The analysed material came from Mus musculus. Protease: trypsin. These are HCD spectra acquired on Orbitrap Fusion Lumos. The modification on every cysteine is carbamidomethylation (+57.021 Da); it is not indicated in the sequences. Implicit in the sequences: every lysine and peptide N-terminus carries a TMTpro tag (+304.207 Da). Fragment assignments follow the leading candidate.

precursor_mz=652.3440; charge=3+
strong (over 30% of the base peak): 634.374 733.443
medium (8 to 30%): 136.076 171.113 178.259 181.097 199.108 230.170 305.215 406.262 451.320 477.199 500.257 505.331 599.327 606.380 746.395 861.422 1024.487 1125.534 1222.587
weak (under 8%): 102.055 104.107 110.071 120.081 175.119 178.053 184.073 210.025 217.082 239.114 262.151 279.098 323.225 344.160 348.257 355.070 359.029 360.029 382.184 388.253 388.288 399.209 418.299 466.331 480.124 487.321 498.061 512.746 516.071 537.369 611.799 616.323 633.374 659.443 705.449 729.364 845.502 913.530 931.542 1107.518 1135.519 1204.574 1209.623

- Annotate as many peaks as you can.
  102.055 → imm. E
110.071 → imm. H
120.081 → imm. F
136.076 → imm. Y
171.113 → internal PT-CO
175.119 → y1
181.097 → internal PT-H2O
199.108 → internal PT
239.114 → internal TH
262.151 → y2
279.098 → internal YD
305.215 → intact tag
382.184 → y3-NH3
399.209 → y3
406.262 → b1
477.199 → internal PTYD
487.321 → b2-H2O
500.257 → y4
505.331 → b2
512.746 → y8(2+)
599.327 → y5
606.380 → a3
611.799 → y10(2+)
634.374 → b3
705.449 → a4
729.364 → y6-NH3
733.443 → b4
746.395 → y6
861.422 → y7
913.530 → b6-H2O
931.542 → b6
1024.487 → y8
1107.518 → y9-H2O
1125.534 → y9
1204.574 → y10-H2O
1209.623 → b8
1222.587 → y10

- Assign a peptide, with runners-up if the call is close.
  TVEVPTYDFVTHSR
Probability correct: 99%

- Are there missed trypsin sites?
  Zero missed sites.